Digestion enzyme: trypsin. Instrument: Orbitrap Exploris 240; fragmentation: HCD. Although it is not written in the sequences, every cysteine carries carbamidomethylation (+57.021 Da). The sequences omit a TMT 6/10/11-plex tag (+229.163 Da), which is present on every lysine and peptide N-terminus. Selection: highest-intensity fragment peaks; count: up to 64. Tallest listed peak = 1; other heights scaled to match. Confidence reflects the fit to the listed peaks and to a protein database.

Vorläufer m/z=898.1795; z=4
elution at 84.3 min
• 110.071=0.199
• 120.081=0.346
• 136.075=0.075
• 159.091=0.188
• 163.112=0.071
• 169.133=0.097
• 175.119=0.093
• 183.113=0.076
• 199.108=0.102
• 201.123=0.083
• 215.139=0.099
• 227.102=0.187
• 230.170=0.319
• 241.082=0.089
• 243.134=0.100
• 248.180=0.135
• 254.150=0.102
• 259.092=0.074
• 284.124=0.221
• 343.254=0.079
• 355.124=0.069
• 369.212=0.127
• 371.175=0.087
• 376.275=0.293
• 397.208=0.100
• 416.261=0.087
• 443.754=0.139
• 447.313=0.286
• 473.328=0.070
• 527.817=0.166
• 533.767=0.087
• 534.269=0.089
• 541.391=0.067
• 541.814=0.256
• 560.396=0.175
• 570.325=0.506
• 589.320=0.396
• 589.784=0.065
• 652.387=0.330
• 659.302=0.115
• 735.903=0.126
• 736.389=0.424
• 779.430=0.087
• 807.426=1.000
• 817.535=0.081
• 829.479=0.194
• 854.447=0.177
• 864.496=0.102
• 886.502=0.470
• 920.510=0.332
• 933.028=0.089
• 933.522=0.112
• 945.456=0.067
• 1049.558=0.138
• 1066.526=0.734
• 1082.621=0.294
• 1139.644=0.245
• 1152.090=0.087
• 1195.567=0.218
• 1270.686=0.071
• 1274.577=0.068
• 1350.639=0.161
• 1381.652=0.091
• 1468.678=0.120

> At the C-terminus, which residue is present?
Arginine (R)

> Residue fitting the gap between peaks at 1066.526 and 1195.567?
Gap 129.041: glutamate (E), residue mass 129.043.

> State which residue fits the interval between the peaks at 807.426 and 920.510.
The gap is 113.084, which matches leucine or isoleucine (L/I), residue mass 113.084.

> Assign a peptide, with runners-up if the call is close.
LMDFAIEEGDPEGIFDLSWEPDSDHVQLR - 0.99

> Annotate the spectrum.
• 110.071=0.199 [immonium H]
• 120.081=0.346 [immonium F]
• 136.075=0.075 [?]
• 159.091=0.188 [immonium W]
• 163.112=0.071 [?]
• 169.133=0.097 [?]
• 175.119=0.093 [y(1)]
• 183.113=0.076 [internal LS-H2O]
• 199.108=0.102 [internal PE-CO]
• 201.123=0.083 [internal LS]
• 215.139=0.099 [internal IE-CO]
• 227.102=0.187 [internal PE]
• 230.170=0.319 [whole tag]
• 241.082=0.089 [internal EE-H2O]
• 243.134=0.100 [internal IE]
• 248.180=0.135 [?]
• 254.150=0.102 [?]
• 259.092=0.074 [internal EE]
• 284.124=0.221 [internal PEG]
• 343.254=0.079 [b(1)]
• 355.124=0.069 [?]
• 369.212=0.127 [?]
• 371.175=0.087 [?]
• 376.275=0.293 [?]
• 397.208=0.100 [internal PEGI]
• 416.261=0.087 [y(3)]
• 443.754=0.139 [?]
• 447.313=0.286 [?]
• 473.328=0.070 [?]
• 527.817=0.166 [?]
• 533.767=0.087 [y(9) 2+]
• 534.269=0.089 [y(9) 2+ 13C]
• 541.391=0.067 [?]
• 541.814=0.256 [?]
• 560.396=0.175 [?]
• 570.325=0.506 [?]
• 589.320=0.396 [b(3)]
• 589.784=0.065 [?]
• 652.387=0.330 [y(5)]
• 659.302=0.115 [internal PEGIFD]
• 735.903=0.126 [?]
• 736.389=0.424 [b(4)]
• 779.430=0.087 [a(5)]
• 807.426=1.000 [b(5)]
• 817.535=0.081 [?]
• 829.479=0.194 [?]
• 854.447=0.177 [y(7)]
• 864.496=0.102 [?]
• 886.502=0.470 [?]
• 920.510=0.332 [b(6)]
• 933.028=0.089 [?]
• 933.522=0.112 [?]
• 945.456=0.067 [?]
• 1049.558=0.138 [b(7)]
• 1066.526=0.734 [y(9)]
• 1082.621=0.294 [?]
• 1139.644=0.245 [?]
• 1152.090=0.087 [?]
• 1195.567=0.218 [y(10)]
• 1270.686=0.071 [?]
• 1274.577=0.068 [?]
• 1350.639=0.161 [b(10)]
• 1381.652=0.091 [y(11)]
• 1468.678=0.120 [y(12)]

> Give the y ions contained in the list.
y1, y3, y5, y7, y9, y10, y11 and y12.

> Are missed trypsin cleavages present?
No, none.